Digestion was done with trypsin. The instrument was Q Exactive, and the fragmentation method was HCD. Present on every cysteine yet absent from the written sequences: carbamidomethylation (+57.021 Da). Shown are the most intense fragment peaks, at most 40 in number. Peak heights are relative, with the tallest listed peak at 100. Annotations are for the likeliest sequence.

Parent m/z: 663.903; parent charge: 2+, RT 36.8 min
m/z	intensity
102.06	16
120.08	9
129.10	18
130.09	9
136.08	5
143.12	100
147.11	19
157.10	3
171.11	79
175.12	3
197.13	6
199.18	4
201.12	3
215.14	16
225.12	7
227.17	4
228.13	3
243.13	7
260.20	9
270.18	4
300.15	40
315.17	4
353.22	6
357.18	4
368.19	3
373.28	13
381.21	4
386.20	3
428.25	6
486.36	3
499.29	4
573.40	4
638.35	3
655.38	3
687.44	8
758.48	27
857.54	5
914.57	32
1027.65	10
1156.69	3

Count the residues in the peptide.
13 amino acid residues.

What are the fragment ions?
147.11,y1 +K
260.20,y2 +I
373.28,y3 +L
486.36,y4 +I
573.40,y5 +S
687.44,y6 +N
758.48,y7 +A
857.54,y8 +V
914.57,y9 +G
1027.65,y10 +L
1156.69,y11 +E
171.11,b2 +GI
300.15,b3 +E
129.10,y1-18
130.09,y1-17
143.12,a2
157.10,int GV
199.18,int IL-28
201.12,int SI
215.14,int IE-28
225.12,int IE-18
227.17,int IL
228.13,int GVA
243.13,int IE
270.18,int LGV
315.17,int NSI
386.20,int ANSI
428.25,int NSIL
102.06,imm. E

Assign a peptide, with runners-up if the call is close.
GIELGVANSILIK
Conf.: 99%

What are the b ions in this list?
b2 and b3.

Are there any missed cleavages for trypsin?
None present.

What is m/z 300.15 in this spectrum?
m/z 300.15 is labelled b3, which refers to the first 3 residues (GIE), charge 1+.